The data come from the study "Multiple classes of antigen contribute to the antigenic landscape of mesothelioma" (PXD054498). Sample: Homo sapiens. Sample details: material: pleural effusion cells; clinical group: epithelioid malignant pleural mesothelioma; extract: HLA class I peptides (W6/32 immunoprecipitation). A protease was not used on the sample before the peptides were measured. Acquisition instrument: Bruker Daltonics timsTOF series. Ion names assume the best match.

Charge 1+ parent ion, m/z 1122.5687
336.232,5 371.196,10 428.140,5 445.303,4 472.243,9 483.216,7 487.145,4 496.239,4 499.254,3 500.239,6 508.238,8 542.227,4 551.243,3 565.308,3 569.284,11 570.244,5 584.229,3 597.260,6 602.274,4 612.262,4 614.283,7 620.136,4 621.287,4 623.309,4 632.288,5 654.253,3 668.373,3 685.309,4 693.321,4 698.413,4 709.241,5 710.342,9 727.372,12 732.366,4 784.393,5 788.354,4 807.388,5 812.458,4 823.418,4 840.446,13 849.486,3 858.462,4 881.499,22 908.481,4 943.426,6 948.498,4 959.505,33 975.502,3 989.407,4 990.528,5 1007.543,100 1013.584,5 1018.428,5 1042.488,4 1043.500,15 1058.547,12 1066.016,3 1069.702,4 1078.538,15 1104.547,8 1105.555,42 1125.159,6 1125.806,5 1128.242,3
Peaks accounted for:
908.481  y7
1007.543  y8
371.196  b3
500.239  b4
614.283  b5
727.372  b6
840.446  b7
990.528  y8-NH3
483.216  b4-NH3
597.260  b5-NH3
710.342  b6-NH3
823.418  b7-NH3
472.243  a4
812.458  a7
1104.547  p-H2O
1105.555  p-NH3
499.254  int(VREN)
Best hit: DVRENIITY (confidence 99%)
Modifications: none | Calculated monoisotopic mass: 1121.5717 Da | Explained intensity: 47% | Measured neutral mass: 1121.561 Da